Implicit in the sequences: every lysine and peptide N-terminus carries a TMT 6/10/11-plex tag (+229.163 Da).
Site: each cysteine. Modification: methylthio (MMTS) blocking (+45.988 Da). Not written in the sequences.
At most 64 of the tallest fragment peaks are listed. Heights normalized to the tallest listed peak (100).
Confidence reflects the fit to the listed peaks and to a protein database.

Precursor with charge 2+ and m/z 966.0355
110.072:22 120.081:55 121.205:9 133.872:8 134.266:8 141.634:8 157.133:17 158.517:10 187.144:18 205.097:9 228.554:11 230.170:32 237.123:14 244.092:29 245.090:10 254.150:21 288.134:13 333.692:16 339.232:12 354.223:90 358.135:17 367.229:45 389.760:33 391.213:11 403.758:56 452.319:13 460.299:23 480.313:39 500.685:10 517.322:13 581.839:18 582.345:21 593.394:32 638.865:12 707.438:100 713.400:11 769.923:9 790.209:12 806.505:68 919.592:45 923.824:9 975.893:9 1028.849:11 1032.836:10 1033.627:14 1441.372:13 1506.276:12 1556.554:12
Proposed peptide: HLLNVINENFGTLAF (0.99)
Mods: only the fixed ones
Molecular formula: C87[13C]4H140N21[15N]O24
Calculated mass: 1930.0515 Da
Precursor mass error: +2.5 ppm
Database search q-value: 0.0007
Protein match: Methionine aminopeptidase 2 (METAP2, G1U6X4)
Protein positions: 402-416
Neutral mass: 1930.056 Da
Order not shown by the fragments: F10-L13, A14-F15
Peak annotations:
- y2, 237.123
- b1, 367.229
- b2, 480.313
- b3, 593.394
- b4, 707.438
- b5, 806.505
- b6, 919.592
- b7, 1033.627
- b7++, 517.322
- b8++, 581.839
- b9++, 638.865
- a1, 339.232
- a2, 452.319
- internal-FG, 205.097
- internal-NE, 244.092
- internal-NEN, 358.135
- imm(H), 110.072
- imm(F), 120.081
- whole tag, 230.170
- b8++ isotope, 582.345

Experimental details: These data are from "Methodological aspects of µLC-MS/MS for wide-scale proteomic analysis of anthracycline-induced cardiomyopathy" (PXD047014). Species: Oryctolagus cuniculus. The study tests whether microflow LC-MS/MS can replace nanoflow LC-MS/MS for deep TMT-based proteomics, applied to rabbit left ventricular myocardium from severe daunorubicin-induced cardiomyopathy. Three daunorubicin-treated and three saline control rabbits were TMT-labelled, pooled, and analysed after 1D or 2D (high-pH fractionation) separation. LV myocardium lysed in SDC/urea, TCEP/MMTS, acetone precipitation, Lys-C/trypsin digestion, TMT 10-plex labelling and pooling, high-pH reversed-phase fractionation, microflow (HALO C18, 1 mm) or nanoflow LC on Q Exactive Plus, positive mode MS2. Sample details: strain: New Zealand White; material: left ventricular myocardium; tmt channels: daunorubicin-treated and saline control, 3 animals each. Digestion was done with trypsin. Acquired with HCD fragmentation.